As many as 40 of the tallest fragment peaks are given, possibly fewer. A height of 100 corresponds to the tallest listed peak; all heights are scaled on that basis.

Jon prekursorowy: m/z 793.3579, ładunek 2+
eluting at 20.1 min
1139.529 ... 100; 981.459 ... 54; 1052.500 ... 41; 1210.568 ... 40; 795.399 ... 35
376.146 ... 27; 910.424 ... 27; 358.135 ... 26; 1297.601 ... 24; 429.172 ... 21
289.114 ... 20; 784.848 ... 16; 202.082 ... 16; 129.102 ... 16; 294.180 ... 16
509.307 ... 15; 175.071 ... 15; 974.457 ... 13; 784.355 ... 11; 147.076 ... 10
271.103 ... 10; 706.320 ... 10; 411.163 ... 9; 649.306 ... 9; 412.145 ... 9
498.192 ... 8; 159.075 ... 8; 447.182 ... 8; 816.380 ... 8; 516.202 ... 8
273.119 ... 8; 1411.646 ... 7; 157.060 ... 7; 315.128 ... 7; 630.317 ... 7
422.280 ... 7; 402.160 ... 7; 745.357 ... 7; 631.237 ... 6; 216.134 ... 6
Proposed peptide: SSNSASAAN(deam)GNDSKKF [99%]
Molecular formula: C63H100N20O28 | Precursor mass error: -0.2 ppm | Matched intensity: 87% | Cleavages seen: 11 of 15 | Species: Homo sapiens | Precursor neutral mass: 1584.701 Da
Peak labels: {"1139.529": "y11", "981.459": "y9", "1052.500": "y10", "1210.568": "y12", "795.399": "y7", "376.146": "b4", "910.424": "y8", "358.135": "b4-18", "1297.601": "y13", "429.172": "b5-18", "289.114": "b3", "784.848": "precursor-17^2+", "202.082": "SN internal", "294.180": "y2", "509.307": "y4", "175.071": "b2", "784.355": "precursor-18^2+", "147.076": "a2", "271.103": "b3-18", "706.320": "y14^2+", "649.306": "y13^2+", "159.075": "SA internal", "447.182": "b5", "516.202": "b6-18", "273.119": "NSA internal", "1411.646": "y14", "157.060": "b2-18", "315.128": "AAN(deam)G internal", "422.280": "y3", "216.134": "SK internal"}

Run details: Organism(s): Homo sapiens. Fragmented by HCD.